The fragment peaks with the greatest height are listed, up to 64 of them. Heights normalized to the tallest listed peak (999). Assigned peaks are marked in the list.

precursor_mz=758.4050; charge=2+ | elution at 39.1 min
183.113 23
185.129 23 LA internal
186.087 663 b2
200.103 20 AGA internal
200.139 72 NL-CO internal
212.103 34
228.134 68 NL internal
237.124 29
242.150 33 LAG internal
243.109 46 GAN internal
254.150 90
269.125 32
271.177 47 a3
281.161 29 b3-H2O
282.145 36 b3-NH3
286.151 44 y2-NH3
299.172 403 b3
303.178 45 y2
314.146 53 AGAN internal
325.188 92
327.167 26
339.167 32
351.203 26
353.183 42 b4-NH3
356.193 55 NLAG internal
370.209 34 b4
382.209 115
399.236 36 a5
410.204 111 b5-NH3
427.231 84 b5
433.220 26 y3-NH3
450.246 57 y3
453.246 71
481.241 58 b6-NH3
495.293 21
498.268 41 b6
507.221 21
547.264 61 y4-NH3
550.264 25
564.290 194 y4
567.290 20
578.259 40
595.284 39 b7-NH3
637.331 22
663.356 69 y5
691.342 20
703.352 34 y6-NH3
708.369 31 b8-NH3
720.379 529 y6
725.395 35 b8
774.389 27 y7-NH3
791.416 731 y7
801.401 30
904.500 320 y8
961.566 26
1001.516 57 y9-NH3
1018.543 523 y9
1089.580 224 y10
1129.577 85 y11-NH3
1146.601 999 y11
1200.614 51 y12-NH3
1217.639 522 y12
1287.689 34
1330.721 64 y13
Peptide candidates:
1) ANLAGANLAGVNFQR (98%)
Precursor mass error: +0.0 ppm
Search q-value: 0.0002
Protein: Pentapeptide repeat family protein (CT2067, Q8KAT8)
Taxon: Chlorobaculum tepidum
Precursor neutral mass: 1514.795 Da

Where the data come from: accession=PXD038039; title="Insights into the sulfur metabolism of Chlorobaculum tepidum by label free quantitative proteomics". Species of origin: Chlorobaculum tepidum TLS. Sample conditions: material: extracellular sulfur globules; time: 20 hours post incubation. The proteins had been digested by trypsin. Fragmentation type: HCD.